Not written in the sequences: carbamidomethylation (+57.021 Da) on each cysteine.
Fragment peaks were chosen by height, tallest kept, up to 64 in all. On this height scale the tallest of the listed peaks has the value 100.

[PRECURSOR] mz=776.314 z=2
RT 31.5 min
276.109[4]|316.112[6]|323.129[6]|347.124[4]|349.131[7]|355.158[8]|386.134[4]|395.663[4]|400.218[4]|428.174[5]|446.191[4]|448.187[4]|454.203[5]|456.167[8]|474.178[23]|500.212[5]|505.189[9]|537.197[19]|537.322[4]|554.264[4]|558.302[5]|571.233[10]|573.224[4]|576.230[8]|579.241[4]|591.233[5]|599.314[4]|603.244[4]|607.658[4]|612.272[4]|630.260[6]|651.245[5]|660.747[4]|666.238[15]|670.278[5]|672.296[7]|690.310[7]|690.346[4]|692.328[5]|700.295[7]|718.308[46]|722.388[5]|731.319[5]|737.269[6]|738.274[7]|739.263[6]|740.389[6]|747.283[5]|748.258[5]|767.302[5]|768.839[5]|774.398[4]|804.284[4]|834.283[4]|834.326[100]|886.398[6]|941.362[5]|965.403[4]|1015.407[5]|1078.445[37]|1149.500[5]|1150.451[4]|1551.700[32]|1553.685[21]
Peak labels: 316.112: DEA internal; 349.131: y4; 355.158: PAEG internal; 456.167: b5-H2O; 474.178: b5; 537.197: y6; 571.233: b6; 666.238: y7; 690.310: a7; 700.295: b7-H2O; 718.308: b7; 737.269: y8; 767.302: precursor-H2O^2; 834.326: y9; 886.398: b9; 1078.445: y11; 1149.500: y12
Best hit: GTDEAPFPAEGMSGGE (prob. 99%)
Calculated monoisotopic mass: 1550.6195 Da
Share of listed intensity explained: 54%
Bond coverage: 8 of 15
Taxon: Caulobacter vibrioides
Order not fixed by the main ion series: G1-E4, G11-M12, S13-E16

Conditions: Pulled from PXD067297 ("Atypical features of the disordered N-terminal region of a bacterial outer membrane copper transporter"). This one is from Caulobacter vibrioides NA1000. Conditions of this sample: strain: NA1000; medium: PYE. The digest was prepared with trypsin. The data come from timsTOF Pro.